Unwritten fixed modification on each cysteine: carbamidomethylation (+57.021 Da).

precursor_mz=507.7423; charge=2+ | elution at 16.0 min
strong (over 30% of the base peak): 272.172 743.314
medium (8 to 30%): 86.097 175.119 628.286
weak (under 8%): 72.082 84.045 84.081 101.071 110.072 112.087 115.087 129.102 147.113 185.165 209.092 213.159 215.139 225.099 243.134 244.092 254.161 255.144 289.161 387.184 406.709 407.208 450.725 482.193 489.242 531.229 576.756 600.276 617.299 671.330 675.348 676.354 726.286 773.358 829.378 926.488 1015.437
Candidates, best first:
1. DGAMRPDPR, 98%
Chemical formula: C40H67N15O14S
Theoretical neutral mass: 1013.4713 Da
Intensity explained: 73%
Order taken from the database: D1-A3, M4-R5
Annotation: imm R-NH3 112.087; y1 175.119; b3 244.092; y2-H2O 254.161; y2-NH3 255.144; y2 272.172; b5 531.229; b6 628.286; b7-NH3 726.286; b7 743.314

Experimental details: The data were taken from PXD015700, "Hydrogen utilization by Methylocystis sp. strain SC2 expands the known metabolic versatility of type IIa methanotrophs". The sample comes from Methylocystis hydrogenophila. Proteins were proteolysed with trypsin. Data were collected on Q Exactive.